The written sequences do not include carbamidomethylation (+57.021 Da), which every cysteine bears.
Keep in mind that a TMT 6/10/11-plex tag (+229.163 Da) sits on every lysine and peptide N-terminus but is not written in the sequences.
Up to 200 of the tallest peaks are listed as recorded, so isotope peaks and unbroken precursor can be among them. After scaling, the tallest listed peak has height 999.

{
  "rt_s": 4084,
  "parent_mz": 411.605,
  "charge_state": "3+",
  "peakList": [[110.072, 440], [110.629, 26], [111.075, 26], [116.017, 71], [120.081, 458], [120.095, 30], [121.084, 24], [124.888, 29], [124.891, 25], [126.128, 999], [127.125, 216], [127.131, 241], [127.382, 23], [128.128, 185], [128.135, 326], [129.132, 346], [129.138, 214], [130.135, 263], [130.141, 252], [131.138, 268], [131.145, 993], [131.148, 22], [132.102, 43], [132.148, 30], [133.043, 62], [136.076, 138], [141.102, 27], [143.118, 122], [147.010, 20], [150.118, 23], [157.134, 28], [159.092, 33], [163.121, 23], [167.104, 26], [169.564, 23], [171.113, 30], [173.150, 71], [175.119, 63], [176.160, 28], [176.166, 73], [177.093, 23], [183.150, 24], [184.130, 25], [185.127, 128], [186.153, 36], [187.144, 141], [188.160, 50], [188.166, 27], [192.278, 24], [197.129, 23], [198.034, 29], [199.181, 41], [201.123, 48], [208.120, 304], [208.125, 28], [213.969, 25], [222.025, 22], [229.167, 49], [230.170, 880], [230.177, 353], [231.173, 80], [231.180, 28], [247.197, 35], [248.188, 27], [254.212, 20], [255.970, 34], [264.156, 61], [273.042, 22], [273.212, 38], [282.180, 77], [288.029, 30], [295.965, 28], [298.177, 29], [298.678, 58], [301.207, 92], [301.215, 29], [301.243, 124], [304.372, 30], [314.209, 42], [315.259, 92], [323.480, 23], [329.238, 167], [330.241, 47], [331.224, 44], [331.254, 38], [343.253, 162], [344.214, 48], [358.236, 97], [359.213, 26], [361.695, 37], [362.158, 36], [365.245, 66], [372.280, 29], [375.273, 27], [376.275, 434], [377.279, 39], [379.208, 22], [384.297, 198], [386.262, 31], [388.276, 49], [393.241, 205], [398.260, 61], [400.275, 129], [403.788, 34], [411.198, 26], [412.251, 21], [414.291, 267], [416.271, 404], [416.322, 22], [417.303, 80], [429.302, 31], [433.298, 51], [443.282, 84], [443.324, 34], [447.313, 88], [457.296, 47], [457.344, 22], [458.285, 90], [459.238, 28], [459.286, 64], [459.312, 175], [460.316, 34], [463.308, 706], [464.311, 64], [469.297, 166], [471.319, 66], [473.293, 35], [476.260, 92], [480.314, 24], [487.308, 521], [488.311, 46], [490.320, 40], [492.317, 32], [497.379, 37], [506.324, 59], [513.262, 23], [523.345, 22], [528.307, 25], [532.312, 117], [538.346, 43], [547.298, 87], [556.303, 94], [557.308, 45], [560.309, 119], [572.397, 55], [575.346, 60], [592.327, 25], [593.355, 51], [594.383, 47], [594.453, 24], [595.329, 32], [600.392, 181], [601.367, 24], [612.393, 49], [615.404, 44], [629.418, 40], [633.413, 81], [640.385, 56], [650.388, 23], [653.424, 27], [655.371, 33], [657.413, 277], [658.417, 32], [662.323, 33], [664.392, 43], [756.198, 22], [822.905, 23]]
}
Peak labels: [(126.13, "reporter"), (127.13, "reporter"), (127.13, "reporter"), (128.13, "reporter"), (128.14, "reporter"), (129.13, "reporter"), (129.14, "reporter"), (130.14, "reporter"), (130.14, "reporter"), (131.14, "reporter"), (131.15, "reporter"), (131.15, "reporter"), (132.15, "reporter isotope"), (230.17, "tag ion"), (231.17, "tag ion isotope"), (301.24, "a1"), (329.24, "b1"), (330.24, "b1 isotope"), (376.28, "y1"), (377.28, "y1 isotope"), (388.28, "a2"), (398.26, "b2-H2O"), (416.27, "b2"), (459.31, "a3"), (460.32, "a3 isotope"), (463.31, "y2"), (464.31, "y2 isotope"), (469.30, "b3-H2O"), (487.31, "b3"), (488.31, "b3 isotope"), (572.40, "a4"), (600.39, "b4"), (615.40, "y4-H2O"), (629.42, "a5"), (633.41, "y4"), (657.41, "b5"), (658.42, "b5 isotope")]
Assignment: VSALGLSK [very strong]
PTMs: only the fixed ones
Molecular formula: C50[13C]8H103N11[15N]2O15
Monoisotopic mass: 1231.7906 Da
Share of listed intensity explained: 53%
Taxon: Homo sapiens
Precursor neutral mass: 1231.793 Da

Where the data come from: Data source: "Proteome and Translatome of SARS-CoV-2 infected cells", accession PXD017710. Sampled organism(s): Homo sapiens. Human cells were infected with SARS-CoV-2 and their proteome and translatome were profiled at 2, 6, 10 and 24 hours after infection. Samples were multiplexed with TMT labelling, with a bridge channel of control sample, and the pooled multiplex was fractionated by high-pH reversed-phase chromatography. Conditions of this sample: run type: fraction series; material: cells; fraction: 7. Proteins were digested with trypsin. Spectra were recorded on Q Exactive HF using HCD fragmentation.